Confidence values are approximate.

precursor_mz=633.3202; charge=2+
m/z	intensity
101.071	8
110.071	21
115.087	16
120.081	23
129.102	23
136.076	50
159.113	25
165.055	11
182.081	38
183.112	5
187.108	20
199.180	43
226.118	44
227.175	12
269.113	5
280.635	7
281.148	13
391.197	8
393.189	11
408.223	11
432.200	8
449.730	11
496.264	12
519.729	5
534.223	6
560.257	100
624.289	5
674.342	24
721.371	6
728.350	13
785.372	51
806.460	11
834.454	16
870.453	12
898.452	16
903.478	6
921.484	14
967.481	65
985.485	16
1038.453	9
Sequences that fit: {"RM(ox)QQPQISVY": "very strong"}
Chemical formula: C54H88N16O17S | Explained intensity: 67% | Bonds covered: 6 of 9 | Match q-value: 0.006 | From protein: Polyhomeotic-like protein 3 (PHC3, Q8NDX5) | Residues: 30-39 | Organism: Homo sapiens | Neutral mass: 1264.626 Da | Order not fixed by the main ion series: R1-Q3, P5-Q6
Ions assigned: y1 at 182.081 | y2 at 281.148 | b3 at 432.200 | b4 at 560.257 | b6 at 785.372 | b6 2+ at 393.189 | b7 at 898.452 | b7 2+ at 449.730 | b8 at 985.485 | b4-CH4SO at 496.264 | b6-CH4SO at 721.371 | b7-CH4SO at 834.454 | b8-CH4SO at 921.484 | b8-H2O at 967.481 | a7 at 870.453 | int(SV-CO) at 159.113 | int(SV) at 187.108 | int(QP) at 226.118 | imm Q at 101.071 | imm Y at 136.076

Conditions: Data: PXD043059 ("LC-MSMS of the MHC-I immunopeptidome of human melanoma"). The sample comes from Homo sapiens. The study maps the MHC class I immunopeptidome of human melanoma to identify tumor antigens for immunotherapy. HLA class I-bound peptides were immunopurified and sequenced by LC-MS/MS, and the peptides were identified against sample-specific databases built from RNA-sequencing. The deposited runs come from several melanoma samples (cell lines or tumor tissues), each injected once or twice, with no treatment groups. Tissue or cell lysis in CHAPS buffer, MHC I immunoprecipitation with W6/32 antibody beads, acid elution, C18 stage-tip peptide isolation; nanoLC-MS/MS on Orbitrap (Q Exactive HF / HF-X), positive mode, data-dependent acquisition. Prep note: protease digestion skipped.